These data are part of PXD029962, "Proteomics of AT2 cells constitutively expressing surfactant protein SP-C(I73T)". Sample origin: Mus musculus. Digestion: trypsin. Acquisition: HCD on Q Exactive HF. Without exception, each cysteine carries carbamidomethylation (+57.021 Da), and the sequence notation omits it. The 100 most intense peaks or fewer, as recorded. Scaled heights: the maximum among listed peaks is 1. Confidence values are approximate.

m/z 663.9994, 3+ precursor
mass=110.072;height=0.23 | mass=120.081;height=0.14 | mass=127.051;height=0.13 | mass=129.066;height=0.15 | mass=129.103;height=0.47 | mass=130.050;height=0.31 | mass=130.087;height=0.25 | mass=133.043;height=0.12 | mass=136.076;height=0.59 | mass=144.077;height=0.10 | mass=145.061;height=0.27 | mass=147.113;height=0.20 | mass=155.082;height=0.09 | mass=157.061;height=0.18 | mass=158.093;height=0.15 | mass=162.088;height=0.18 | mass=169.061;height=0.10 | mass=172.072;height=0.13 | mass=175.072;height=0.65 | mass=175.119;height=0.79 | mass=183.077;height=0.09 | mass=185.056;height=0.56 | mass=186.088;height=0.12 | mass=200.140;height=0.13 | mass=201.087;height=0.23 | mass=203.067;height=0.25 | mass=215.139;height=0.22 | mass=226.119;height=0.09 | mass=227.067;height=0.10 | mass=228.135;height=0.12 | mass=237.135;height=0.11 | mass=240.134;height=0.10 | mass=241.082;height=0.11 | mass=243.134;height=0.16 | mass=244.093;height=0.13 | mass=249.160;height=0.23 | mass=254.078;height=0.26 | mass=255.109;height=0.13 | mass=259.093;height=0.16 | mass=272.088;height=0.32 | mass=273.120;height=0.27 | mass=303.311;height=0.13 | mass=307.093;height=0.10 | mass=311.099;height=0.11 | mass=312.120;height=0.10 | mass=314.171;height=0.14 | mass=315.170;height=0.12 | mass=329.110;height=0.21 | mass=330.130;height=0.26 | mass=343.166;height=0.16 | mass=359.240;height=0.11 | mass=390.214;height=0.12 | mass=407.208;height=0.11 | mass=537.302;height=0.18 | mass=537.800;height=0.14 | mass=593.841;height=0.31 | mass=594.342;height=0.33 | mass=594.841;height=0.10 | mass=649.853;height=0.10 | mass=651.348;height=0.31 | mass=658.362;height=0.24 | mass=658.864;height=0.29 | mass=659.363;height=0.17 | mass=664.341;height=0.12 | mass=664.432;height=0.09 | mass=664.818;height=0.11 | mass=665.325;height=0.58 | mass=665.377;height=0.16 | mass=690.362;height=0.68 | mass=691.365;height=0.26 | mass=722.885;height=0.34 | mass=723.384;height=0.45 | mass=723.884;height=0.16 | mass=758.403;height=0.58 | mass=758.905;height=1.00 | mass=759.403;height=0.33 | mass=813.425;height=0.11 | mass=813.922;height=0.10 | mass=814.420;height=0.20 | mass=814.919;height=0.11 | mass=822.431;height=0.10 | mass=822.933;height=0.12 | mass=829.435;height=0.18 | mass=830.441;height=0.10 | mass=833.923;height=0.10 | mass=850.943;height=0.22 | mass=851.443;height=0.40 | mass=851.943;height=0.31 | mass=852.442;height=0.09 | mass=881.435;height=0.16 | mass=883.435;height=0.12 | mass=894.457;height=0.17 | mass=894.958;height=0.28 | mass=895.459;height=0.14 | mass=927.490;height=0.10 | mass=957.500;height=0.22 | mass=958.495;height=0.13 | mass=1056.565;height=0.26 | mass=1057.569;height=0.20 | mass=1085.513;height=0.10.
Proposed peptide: DSSGQAEEIVQRPSVMTR
Chance of being right: 90%
Elemental formula: C80H136N26O31S; Mass error: +8.9 ppm; Bond coverage: 11 of 17; Stretches of unproven order: D1-S2, V10-R12, P13-V15, M16-T17
Peaks accounted for: 175.119 (y1); 407.208 (y3); 690.362 (y6); 537.302 (y9(2+)); 593.841 (y10(2+)); 658.362 (y11(2+)); 722.885 (y12(2+)); 758.403 (y13(2+)); 822.431 (y14(2+)); 850.943 (y15(2+)); 894.457 (y16(2+)); 203.067 (b2); 158.093 (y1-NH3); 829.435 (y7-NH3); 957.500 (y8-NH3); 1056.565 (y9-NH3); 649.853 (y11-NH3(2+)); 813.425 (y14-H2O(2+)); 185.056 (b2-H2O); 272.088 (b3-H2O); 329.110 (b4-H2O); 175.072 (a2); 255.109 (int(SGQ-H2O)); 273.120 (int(SGQ)); 312.120 (int(AEE-H2O)); 330.130 (int(AEE)); 537.800 (y9(2+) M+1); 594.342 (y10(2+) M+1); 594.841 (y10(2+) M+2); 658.864 (y11(2+) M+1); 659.363 (y11(2+) M+2); 691.365 (y6 M+1); 723.384 (y12(2+) M+1); 723.884 (y12(2+) M+2); 758.905 (y13(2+) M+1); 759.403 (y13(2+) M+2); 813.922 (y14-H2O(2+) M+1); 814.420 (y14-H2O(2+) M+2); 814.919 (y14-H2O(2+) M+3); 822.933 (y14(2+) M+1); 830.441 (y7-NH3 M+1); 851.443 (y15(2+) M+1); 851.943 (y15(2+) M+2); 852.442 (y15(2+) M+3); 894.958 (y16(2+) M+1); 895.459 (y16(2+) M+2); 1057.569 (y9-NH3 M+1)